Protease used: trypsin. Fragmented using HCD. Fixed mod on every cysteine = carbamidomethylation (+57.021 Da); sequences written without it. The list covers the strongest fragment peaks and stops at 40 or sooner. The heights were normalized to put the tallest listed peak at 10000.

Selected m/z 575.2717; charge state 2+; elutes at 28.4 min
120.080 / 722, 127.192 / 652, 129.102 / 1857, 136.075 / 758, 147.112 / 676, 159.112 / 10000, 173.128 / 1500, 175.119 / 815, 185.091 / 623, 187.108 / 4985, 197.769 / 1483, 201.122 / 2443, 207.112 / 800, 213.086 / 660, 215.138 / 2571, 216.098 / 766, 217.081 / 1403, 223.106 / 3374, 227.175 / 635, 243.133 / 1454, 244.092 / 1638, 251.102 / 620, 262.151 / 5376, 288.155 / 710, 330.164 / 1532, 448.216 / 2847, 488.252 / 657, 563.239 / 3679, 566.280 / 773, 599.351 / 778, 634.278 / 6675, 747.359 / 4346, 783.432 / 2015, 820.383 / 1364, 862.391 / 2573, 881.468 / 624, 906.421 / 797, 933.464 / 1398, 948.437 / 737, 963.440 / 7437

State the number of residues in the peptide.
It contains 11 residues.

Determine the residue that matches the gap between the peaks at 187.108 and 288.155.
For a gap of 101.047, the match is threonine (T), with residue mass 101.048.

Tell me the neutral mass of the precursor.
Mass (neutral) 1148.529 Da, computed as (m/z − 1.00728) × 2.

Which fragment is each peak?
{"y1": 175.119, "y2": 262.151, "y4": 448.216, "y5": 563.239, "y6": 634.278, "y7": 747.359, "y8": 862.391, "y9": 963.440, "b2": 187.108, "b3": 288.155, "a2": 159.112, "int(VT-CO)": 173.128, "int(VT)": 201.122, "int(TD)": 217.081, "int(TDL)": 330.164}

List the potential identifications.
SVTDLADADSR
Match probability: 0.99
Next best: none found

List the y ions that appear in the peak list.
y1, y2, y4, y5, y6, y7, y8 and y9.

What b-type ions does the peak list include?
b2 and b3.

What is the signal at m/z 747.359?
The ion y7 accounts for m/z 747.359: the last 7 residues (LADADSR), charge 1+.

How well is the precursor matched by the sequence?
The calculated m/z is 575.2727, so the error is -1.8 ppm.